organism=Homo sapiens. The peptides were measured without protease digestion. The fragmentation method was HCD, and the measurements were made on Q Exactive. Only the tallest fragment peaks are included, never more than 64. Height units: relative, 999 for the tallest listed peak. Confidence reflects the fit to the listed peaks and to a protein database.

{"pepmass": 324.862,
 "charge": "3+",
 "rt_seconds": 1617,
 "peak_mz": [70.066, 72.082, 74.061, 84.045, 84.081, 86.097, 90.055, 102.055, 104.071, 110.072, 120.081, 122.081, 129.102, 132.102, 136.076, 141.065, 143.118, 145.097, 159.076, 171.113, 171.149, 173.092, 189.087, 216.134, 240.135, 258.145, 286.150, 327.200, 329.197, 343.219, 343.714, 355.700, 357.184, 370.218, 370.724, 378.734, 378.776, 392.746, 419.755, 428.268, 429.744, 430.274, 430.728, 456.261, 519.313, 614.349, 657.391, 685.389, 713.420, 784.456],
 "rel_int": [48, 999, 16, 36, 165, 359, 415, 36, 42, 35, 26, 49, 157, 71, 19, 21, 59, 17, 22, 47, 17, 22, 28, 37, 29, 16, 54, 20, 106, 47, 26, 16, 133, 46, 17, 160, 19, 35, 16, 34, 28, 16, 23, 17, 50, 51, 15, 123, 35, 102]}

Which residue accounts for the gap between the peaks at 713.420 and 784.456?
A difference of 71.036 is observed; it matches alanine (A), residue mass 71.037.

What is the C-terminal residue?
Alanine, A.

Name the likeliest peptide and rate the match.
KEKEVVAVA
How sure: 0.99

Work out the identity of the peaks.
Imm-V (72.082), y1 (90.055), Imm-K-17 (84.081), b7 (784.456), b5 (614.349), y2-18 (171.113), Imm-E-18 (84.045), Imm-E (102.055), b6 (713.420), b2-18 (240.135), b2 (258.145)

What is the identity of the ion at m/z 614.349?
What appears at m/z 614.349 is b5, namely the first 5 residues (KEKEV), charge 1+.

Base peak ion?
m/z 72.082 is due to Imm-V, that is, the immonium ion of valine.